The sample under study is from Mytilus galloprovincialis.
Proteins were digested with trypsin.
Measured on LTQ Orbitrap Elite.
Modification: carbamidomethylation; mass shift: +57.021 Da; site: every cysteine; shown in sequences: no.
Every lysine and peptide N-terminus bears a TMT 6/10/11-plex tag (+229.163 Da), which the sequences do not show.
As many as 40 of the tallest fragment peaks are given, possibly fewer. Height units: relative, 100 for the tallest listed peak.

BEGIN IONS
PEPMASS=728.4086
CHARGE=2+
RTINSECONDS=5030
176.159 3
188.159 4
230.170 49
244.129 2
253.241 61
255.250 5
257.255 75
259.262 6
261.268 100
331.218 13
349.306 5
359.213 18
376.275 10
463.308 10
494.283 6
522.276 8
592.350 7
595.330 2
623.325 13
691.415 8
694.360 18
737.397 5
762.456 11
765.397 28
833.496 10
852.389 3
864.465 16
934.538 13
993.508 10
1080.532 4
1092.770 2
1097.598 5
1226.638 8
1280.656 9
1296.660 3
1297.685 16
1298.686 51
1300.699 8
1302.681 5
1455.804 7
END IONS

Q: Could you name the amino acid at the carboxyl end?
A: Residue: lysine (K).

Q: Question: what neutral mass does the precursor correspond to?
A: 1454.803 Da [(m/z − 1.00728) × 2].

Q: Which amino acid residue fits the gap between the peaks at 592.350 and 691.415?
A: Observed 99.065, residue mass 99.068, matched to valine (V).

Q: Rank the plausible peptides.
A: EYTAAVESK [99%]

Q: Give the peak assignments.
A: 376.275 is y1 | 463.308 is y2 | 592.350 is y3 | 691.415 is y4 | 762.456 is y5 | 833.496 is y6 | 934.538 is y7 | 1097.598 is y8 | 359.213 is b1 | 522.276 is b2 | 623.325 is b3 | 694.360 is b4 | 765.397 is b5 | 864.465 is b6 | 993.508 is b7 | 1080.532 is b8 | 331.218 is a1 | 494.283 is a2 | 595.330 is a3 | 1455.804 is parent | 244.129 is internal-TAA | 230.170 is intact tag

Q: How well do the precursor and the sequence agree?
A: Theory gives m/z 728.4084; the error is then +0.3 ppm.

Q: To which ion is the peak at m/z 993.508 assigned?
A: m/z 993.508 is labelled b7, which refers to the first 7 residues (EYTAAVE), charge 1+.

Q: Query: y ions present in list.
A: y1, y2, y3, y4, y5, y6, y7 and y8.

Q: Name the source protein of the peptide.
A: Prohibitin (MGAL_10B003470, A0A8B6BJW5), residues 192 to 200.